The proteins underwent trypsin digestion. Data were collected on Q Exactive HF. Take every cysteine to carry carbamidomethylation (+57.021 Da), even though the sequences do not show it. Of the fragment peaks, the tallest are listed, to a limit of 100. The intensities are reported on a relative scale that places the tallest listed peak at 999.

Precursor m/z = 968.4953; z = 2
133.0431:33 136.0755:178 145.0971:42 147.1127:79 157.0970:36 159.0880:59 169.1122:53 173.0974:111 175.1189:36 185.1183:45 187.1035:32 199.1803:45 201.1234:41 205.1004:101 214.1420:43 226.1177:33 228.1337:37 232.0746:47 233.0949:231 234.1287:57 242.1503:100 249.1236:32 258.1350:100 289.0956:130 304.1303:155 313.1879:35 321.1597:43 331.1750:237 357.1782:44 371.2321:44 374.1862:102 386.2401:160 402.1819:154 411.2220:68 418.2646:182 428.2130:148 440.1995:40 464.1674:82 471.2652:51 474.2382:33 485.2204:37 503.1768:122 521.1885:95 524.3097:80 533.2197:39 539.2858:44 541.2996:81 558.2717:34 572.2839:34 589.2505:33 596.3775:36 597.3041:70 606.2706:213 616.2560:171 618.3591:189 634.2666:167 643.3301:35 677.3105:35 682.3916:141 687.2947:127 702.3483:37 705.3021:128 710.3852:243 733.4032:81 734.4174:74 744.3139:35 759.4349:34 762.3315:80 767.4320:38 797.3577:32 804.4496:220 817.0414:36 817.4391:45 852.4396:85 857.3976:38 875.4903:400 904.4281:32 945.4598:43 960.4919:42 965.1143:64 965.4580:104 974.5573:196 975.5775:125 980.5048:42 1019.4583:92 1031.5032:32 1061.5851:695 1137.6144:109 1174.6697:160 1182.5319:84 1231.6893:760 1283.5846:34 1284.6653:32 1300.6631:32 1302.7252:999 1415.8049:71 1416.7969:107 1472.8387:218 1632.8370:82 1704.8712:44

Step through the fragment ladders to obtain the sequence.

For precursor m/z 968.4953 and charge 2+: neutral mass 1934.976 Da.

y-ion ladder, read starting at the C-terminus, from H2O plus a proton (19.018):
y1 147.1127: +128.0949 = K
y 418.2646: +271.1519 = a stretch of undetermined residues
y 733.4032: +315.1386 = perhaps E + W (order unknown)
y 804.4496: +71.0464 = A
y 875.4903: +71.0407 = A
y 974.5573: +99.0670 = V
y 1061.5851: +87.0278 = S
y 1174.6697: +113.0846 = L/I
y 1231.6893: +57.0196 = G
y 1302.7252: +71.0359 = A
y 1415.8049: +113.0797 = L/I
y 1472.8387: +57.0338 = G
Intact peptide (MH+) less the final y ion: 463.14 = a stretch of undetermined residues

Reading the b ions from the N-terminus, with a proton (1.007) as the start:
b2 233.0949: +232.0876 = perhaps M + T (order unknown)
b3 304.1303: +71.0354 = A
b4 464.1674: +160.0371 = C(+57.02)
b5 521.1885: +57.0211 = G
b6 634.2666: +113.0781 = L/I
b7 705.3021: +71.0355 = A
b8 762.3315: +57.0294 = G

So far the sequence reads [232.0876]ACGLAGLSVAA[315.1386][271.1519]K, with masses in place of the unread parts. Read L as L or I.

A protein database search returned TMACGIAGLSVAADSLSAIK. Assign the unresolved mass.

- TM: calculated 232.088, observed 232.0876
- DSL: calculated 315.143, observed 315.1386
- SAI: calculated 271.153, observed 271.1519
The peptide's calculated mass is 1934.981 Da.

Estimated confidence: almost certain
Ions assigned:
mz,ion
147.1127,y_1 +K
418.2646,y_4 +SAI
733.4032,y_7 +DSL
804.4496,y_8 +A
875.4903,y_9 +A
974.5573,y_10 +V
1061.5851,y_11 +S
1174.6697,y_12 +L
1231.6893,y_13 +G
1302.7252,y_14 +A
1415.8049,y_15 +I
1472.8387,y_16 +G
1632.8370,y_17 +C
852.4396,y_18^2 +A
233.0949,b_2 +TM
304.1303,b_3 +A
464.1674,b_4 +C
521.1885,b_5 +G
634.2666,b_6 +I
705.3021,b_7 +A
762.3315,b_8 +G
503.1768,b_5-18
616.2560,b_6-18
687.2947,b_7-18
744.3139,b_8-18
857.3976,b_9-18
205.1004,a_2
606.2706,a_6
677.3105,a_7
201.1234,int(LS)
232.0746,int(AC)
242.1503,int(GIA)
289.0956,int(ACG)
357.1782,int(VAAD)
402.1819,int(ACGI)
133.0431,C(cam) immonium
1416.7969,y_15 isotope